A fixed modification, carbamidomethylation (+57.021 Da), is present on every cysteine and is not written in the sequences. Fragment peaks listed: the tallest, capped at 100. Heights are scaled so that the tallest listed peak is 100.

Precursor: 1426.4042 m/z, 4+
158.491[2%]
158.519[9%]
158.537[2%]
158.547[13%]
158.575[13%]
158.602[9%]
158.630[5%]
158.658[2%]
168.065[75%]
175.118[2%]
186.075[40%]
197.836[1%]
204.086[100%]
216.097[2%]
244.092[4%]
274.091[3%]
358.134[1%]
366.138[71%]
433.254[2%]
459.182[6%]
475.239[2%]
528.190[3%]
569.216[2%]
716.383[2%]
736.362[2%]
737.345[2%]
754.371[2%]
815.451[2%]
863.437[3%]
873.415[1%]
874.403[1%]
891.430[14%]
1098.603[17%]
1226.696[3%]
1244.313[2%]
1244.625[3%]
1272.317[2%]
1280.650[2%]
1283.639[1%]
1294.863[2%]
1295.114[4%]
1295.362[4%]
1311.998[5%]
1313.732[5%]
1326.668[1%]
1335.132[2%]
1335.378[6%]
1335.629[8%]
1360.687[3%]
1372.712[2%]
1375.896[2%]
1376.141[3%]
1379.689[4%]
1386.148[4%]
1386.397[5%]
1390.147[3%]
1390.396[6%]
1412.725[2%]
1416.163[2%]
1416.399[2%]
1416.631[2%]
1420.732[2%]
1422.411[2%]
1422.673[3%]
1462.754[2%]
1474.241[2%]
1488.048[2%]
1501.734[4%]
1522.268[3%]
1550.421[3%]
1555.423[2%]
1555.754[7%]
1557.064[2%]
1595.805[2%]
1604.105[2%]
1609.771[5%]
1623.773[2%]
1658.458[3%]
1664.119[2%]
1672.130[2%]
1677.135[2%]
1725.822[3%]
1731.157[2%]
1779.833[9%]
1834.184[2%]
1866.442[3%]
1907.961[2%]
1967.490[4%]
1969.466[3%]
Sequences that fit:
1. DQNTPVVHPPPTPGSCGHGGVVN[Glycan:HexNAc5Hex5Fuc1]ISKPSVVQLNWR (prob. 0.90)
Elemental formula: C239H381N55O103S; Theoretical neutral mass: 5701.5987 Da; Matched intensity: 65%; Bonds covered: 13 of 34; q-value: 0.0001; Neutral mass: 5701.588 Da; Order taken from the database: D1-Q2, P5-V7, P9-T12, P13-I24, P27-V29, Q31-L32, N33-W34
Explained peaks:
* 175.118 = y_1
* 475.239 = y_3
* 716.383 = y_5
* 815.451 = y_6
* 1098.603 = y_9
* 1226.696 = y_10
* 1313.732 = y_11
* 1420.732 = y_27++
* 244.092 = b_2
* 358.134 = b_3
* 459.182 = b_4
* 754.371 = b_7
* 891.430 = b_8
* 1283.639 = b_12
* 736.362 = b_7-H2O
* 737.345 = b_7-NH3
* 873.415 = b_8-H2O
* 874.403 = b_8-NH3
* 216.097 = a_2
* 863.437 = a_8
* 168.065 = HexNAc-2H2O oxonium
* 186.075 = HexNAc-H2O oxonium
* 204.086 = HexNAc oxonium
* 366.138 = HexHexNAc oxonium
* 528.190 = Hex2HexNAc oxonium
* 1311.998 = Y1+++
* 1360.687 = Y1+Fuc+++
* 1379.689 = Y2+++
* 1967.490 = Y1++
* 433.254 = int PVVH

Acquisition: Enzyme: trypsin. Fragmentation was carried out by HCD.